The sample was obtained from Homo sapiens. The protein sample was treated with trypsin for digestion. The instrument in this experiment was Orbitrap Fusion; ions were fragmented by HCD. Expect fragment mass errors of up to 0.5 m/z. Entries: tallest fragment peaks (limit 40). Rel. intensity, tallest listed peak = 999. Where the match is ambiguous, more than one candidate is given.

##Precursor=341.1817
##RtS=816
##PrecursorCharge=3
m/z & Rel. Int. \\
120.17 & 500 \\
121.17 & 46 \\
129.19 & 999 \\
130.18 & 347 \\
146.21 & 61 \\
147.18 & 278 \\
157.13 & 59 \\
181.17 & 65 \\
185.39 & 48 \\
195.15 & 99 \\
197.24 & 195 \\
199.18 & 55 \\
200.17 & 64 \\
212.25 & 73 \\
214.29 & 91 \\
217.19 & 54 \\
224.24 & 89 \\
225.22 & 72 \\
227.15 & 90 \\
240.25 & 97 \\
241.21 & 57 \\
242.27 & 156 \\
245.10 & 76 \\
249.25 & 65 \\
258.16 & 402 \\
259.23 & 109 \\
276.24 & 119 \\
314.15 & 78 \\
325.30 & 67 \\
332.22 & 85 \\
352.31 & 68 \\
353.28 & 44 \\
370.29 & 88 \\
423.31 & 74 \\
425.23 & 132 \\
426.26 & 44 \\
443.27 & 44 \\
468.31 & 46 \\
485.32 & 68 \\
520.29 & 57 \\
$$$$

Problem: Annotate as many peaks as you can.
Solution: 147.18 [y1], 276.24 [y2], 423.31 [y3], 242.27 [b2], 370.29 [b3], 485.32 [b4], 129.19 [y1-H2O], 258.16 [y2-H2O], 224.24 [b2-H2O], 352.31 [b3-H2O], 468.31 [b4-NH3], 214.29 [a2], 120.17 [Imm-F]

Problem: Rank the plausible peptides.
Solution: KIQDNFEK - secure

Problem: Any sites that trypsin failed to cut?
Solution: 1 missed, following K1.

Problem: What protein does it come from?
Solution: Glycogen debranching enzyme (AGL, P35573), residues 1330 to 1337.

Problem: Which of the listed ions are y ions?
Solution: y1, y2 and y3.